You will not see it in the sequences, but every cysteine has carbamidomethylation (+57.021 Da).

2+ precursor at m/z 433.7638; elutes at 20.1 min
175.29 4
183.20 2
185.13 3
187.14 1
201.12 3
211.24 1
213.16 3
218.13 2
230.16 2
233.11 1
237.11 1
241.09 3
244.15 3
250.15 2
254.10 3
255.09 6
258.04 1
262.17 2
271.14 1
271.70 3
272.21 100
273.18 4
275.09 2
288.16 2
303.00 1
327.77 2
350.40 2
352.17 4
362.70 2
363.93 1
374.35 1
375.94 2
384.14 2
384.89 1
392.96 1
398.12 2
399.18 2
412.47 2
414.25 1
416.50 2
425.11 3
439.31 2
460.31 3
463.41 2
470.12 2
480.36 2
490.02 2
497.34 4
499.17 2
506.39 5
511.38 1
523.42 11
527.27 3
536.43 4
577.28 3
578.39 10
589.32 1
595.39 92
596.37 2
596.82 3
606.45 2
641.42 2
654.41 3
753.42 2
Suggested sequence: RPLLDPR
Match confidence: 60%
Peaks accounted for: y1 at 175.29; y2 at 272.21; b4 at 480.36; b5 at 595.39; y2-NH3 at 255.09; b4-NH3 at 463.41; b5-H2O at 577.28; b5-NH3 at 578.39

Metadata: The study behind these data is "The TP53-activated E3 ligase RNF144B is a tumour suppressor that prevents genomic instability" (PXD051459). The biological material was derived from Mus musculus. Sample details: material: oncogene-expressing (E1A, HRas G12V) mouse embryonic fibroblasts; genotype: Rnf144b knockdown (shRNA); medium: DMEM with 10% FBS. The proteins had been digested by trypsin. Fragmentation by HCD; spectra measured on Orbitrap Eclipse. MS2 resolution: low (0.5 m/z tolerance).